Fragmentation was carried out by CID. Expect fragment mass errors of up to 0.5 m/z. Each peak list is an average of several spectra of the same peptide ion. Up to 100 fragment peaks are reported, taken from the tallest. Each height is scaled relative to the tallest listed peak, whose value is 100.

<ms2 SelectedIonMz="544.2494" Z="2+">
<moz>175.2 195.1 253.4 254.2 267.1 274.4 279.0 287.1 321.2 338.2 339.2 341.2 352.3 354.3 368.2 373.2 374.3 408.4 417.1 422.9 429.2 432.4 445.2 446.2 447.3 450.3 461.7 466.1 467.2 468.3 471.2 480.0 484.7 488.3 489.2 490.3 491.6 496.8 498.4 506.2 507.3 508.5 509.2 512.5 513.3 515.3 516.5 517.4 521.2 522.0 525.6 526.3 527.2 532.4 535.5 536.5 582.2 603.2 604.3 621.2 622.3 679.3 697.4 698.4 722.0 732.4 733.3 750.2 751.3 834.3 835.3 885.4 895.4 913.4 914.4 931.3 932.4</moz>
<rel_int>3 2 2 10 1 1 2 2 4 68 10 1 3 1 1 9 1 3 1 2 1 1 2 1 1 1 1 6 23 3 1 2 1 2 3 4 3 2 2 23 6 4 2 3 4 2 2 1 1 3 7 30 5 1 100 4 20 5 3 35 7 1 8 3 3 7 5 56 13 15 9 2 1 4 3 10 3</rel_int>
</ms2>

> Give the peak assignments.
175.2 = y1, 338.2 = y2, 467.2 = y3, 582.2 = y4, 697.4 = y5, 834.3 = y6, 931.3 = y7, 254.2 = b2, 506.2 = b4, 621.2 = b5, 750.2 = b6, 321.2 = y2-NH3, 373.2 = b3-H2O, 489.2 = b4-NH3, 603.2 = b5-H2O, 732.4 = b6-H2O, 535.5 = parent-H2O^2, 468.3 = y3 13C, 507.3 = b4 13C, 622.3 = b5 13C, 698.4 = y5 13C, 751.3 = b6 13C, 835.3 = y6 13C, 932.4 = y7 13C

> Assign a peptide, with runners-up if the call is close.
RPHDDEYR
Reliability: high

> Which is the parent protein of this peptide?
Pre-mRNA-splicing factor srp2 (srp2, P78814), residues 252 to 259.

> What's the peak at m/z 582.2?
At m/z 582.2: y4, corresponding to the last 4 residues (DEYR), charge 1+.